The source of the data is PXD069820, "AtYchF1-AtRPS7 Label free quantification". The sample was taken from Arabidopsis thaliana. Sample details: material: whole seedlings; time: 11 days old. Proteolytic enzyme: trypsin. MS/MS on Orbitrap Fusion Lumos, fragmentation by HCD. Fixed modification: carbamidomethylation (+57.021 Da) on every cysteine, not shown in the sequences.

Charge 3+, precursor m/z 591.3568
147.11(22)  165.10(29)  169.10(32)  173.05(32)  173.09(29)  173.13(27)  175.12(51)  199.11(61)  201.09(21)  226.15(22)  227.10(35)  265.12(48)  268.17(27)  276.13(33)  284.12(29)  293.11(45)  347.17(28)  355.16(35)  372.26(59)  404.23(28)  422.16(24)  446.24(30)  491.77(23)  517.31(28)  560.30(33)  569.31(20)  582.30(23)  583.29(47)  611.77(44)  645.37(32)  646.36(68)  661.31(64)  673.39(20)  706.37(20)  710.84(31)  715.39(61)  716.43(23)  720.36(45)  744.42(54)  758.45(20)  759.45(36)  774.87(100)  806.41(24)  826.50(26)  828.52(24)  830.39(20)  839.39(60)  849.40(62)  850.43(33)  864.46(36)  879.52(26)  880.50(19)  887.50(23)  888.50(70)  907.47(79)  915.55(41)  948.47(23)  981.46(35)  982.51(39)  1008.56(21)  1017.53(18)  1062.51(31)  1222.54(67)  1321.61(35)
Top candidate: KIVSSTGALSLTEIPKK (90%)
Formula: C79H142N20O25
Matched intensity: 10%
Bond coverage: 6 of 16
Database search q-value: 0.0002
What each peak is: 147.11 is y1 | 372.26 is y3 | 673.39 is b7 | 716.43 is a8 | 744.42 is b8 | 828.52 is y7 | 915.55 is y8
Probably co-isolated: YEELQITAGR, 2+, precursor 590.30. Ions: 175.12 is y1 | 293.11 is b2 | 404.23 is y4 | 422.16 is b3 | 517.31 is y5 | 645.37 is y6 | 758.45 is y7 | 887.50 is y8 | 948.47 is b8